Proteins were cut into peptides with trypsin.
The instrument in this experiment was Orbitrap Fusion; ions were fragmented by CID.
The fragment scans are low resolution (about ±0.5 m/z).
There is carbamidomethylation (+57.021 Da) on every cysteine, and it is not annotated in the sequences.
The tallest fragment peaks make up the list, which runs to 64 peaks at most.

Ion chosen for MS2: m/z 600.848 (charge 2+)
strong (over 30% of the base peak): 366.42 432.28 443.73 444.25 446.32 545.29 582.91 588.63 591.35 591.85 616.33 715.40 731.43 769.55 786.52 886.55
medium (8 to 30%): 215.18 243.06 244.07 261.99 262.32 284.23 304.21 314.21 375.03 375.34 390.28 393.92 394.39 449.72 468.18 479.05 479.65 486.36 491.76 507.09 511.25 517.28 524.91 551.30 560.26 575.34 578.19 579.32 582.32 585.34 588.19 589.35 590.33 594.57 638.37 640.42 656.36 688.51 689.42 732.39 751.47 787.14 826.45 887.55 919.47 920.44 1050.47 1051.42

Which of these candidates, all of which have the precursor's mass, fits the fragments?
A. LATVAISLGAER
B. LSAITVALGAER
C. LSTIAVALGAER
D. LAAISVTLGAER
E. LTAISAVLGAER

Candidate C. Counting the matched b and y ions gives 7 for A, 11 for B, 13 for C, 7 for D and 10 for E.

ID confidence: high
Assigned peaks: 284.23 [b3-H2O]; 304.21 [y2]; 375.34 [y3]; 393.92 [y8++]; 432.28 [y4]; 486.36 [b5]; 545.29 [y5]; 585.34 [b6]; 591.85 [prec-H2O++]; 616.33 [y6]; 638.37 [b7-H2O]; 656.36 [b7]; 715.40 [y7]; 751.47 [b8-H2O]; 769.55 [b8]; 786.52 [y8]; 826.45 [b9]